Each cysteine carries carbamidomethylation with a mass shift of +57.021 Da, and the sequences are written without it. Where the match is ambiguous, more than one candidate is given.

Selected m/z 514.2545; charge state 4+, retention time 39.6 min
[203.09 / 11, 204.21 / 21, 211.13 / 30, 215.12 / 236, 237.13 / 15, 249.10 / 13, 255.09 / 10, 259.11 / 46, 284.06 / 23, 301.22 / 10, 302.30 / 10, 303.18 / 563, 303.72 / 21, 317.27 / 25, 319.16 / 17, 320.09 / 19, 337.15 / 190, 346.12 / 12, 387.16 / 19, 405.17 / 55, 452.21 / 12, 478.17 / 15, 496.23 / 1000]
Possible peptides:
  NGEKWMDRYEIDSLIGK, probability 0.90
Modifications: none | Elemental formula: C90H140N24O29S | Monoisotopic mass: 2052.9939 Da | Error: -2.4 ppm | Explained intensity: 13% | Backbone bonds with an ion: 3 of 16 | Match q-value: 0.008 | Protein: Dual specificity tyrosine-phosphorylation-regulated kinase 1A (DYRK1A, Q13627) | Location: 151-167 | Organism: Homo sapiens | Precursor neutral mass: 2052.989 Da | Order taken from the database: N1-K4, W5-L14, G16-K17
Fragment annotation: 204.21: y2+, 317.27: y3+, 215.12: b4++, 284.06: b3-NH3+

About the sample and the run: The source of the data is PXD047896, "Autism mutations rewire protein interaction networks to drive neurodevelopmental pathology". The biological material was derived from Homo sapiens. Experimental condition: method: Orbitrap Fusion Lumos, label-free. Protease for the digest: trypsin. Peptide fragmentation: HCD. Fragment masses are of low resolution, good to about 0.5 m/z.